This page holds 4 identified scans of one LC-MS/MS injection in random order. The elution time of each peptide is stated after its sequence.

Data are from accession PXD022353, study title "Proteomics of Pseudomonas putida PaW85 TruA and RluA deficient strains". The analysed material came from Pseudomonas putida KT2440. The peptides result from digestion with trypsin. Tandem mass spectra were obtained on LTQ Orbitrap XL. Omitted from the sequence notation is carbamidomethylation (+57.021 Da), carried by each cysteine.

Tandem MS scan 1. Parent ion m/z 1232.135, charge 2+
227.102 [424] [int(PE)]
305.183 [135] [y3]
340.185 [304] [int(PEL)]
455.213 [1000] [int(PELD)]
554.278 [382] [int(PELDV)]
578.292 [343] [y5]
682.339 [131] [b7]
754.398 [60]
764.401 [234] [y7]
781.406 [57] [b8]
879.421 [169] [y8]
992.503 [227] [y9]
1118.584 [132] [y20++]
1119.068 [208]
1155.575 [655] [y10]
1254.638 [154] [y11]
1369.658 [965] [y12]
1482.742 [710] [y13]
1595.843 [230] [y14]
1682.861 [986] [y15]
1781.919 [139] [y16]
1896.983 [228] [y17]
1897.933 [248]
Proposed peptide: AGVPELDVSLIDVYLDSVCIASK
Assignment confidence: high, 99%
RT: 258.9 min

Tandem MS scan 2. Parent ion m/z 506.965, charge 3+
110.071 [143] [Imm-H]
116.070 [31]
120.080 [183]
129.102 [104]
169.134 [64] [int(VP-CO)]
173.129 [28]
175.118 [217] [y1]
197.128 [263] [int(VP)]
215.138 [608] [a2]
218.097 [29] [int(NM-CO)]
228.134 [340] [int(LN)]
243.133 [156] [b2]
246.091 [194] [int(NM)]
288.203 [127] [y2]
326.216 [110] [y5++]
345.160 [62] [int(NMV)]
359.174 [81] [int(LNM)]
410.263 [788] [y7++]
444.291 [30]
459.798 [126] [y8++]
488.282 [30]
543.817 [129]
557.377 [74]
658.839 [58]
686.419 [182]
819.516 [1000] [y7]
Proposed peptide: EILNMVPAHLLIR
Assignment confidence: high, 99%
RT: 186.8 min

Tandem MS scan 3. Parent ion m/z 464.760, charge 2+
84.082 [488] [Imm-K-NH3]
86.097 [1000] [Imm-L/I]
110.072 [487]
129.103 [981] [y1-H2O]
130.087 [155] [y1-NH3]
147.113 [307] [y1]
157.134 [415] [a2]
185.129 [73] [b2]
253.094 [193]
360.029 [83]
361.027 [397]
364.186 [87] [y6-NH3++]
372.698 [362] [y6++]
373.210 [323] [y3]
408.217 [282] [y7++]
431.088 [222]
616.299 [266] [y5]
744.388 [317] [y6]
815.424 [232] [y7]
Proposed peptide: LAKNEPEK
Assignment confidence: high, 99%
RT: 23.2 min

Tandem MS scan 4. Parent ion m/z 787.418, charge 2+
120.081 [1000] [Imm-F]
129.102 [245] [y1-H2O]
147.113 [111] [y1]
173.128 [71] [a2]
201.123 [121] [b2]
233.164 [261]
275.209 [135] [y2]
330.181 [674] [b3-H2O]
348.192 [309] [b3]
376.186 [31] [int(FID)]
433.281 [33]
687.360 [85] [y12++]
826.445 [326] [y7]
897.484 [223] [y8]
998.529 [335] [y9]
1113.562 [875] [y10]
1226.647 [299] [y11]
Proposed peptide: LSFIDTAGYTMVKK
Assignment confidence: high, 99%
RT: 148.3 min